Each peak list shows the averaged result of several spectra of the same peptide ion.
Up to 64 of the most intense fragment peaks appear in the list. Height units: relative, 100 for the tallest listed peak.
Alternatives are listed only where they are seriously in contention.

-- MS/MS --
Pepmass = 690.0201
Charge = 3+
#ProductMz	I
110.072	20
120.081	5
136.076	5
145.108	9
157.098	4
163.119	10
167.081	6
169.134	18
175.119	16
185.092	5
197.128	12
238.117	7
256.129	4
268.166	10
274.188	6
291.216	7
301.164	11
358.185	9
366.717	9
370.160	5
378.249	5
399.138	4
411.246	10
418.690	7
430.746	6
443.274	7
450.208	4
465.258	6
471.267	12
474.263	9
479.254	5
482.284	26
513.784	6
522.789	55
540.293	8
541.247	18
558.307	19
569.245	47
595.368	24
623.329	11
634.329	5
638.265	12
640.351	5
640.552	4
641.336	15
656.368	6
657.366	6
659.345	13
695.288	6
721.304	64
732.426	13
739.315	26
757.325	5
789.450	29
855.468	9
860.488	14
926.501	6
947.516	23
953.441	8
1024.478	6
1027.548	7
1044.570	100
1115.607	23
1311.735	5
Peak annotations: 175.119 y1 +R, 274.188 y2 +V, 411.246 y3 +H, 482.284 y4 +A, 595.368 y5 +L, 732.426 y6 +H, 366.717 y6^2, 789.450 y7 +G, 860.488 y8 +A, 430.746 y8^2, 947.516 y9 +S, 474.263 y9^2, 1044.570 y10 +P, 522.789 y10^2, 1115.607 y11 +A, 558.307 y11^2, 1311.735 y13 +PV, 656.368 y13^2, 399.138 b2 +[iTRAQ4plex]-SS[Phospho], 569.245 b4 +GL, 757.325 b6 +ST, 953.441 b8 +PV, 1024.478 b9 +A, 465.258 y4-NH3, 1027.548 y10-NH3, 513.784 y10-H2O^2, 301.164 b2-H3PO4, 358.185 b3-H3PO4, 471.267 b4-H3PO4, 638.265 b5-H2O, 659.345 b6-H3PO4, 739.315 b6-H2O, 855.468 b8-H3PO4, 926.501 b9-H3PO4, 541.247 a4, 657.366 prec-H3PO4^3, 157.098 int. PS-CO, 167.081 int. PS-H2O, 169.134 int. PV-CO, 185.092 int. PS, 197.128 int. PV, 238.117 int. APS-H2O, 256.129 int. APS, 268.166 int. PVA, 450.208 int. PSAGH, 110.072 immonium H, 145.108 tag ion
Matches:
  [iTRAQ4plex]-SS[Phospho]GLSTPVAPSAGHLAHVR, weak
  [iTRAQ4plex]-S[Phospho]SGLSTPVAPSAGHLAHVR, weak
Source protein: KN motif and ankyrin repeat domain-containing protein 2 (Kank2, Q8BX02); Position in protein: 173-191

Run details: Material from Mus musculus was analysed. Tandem mass spectra were obtained by HCD.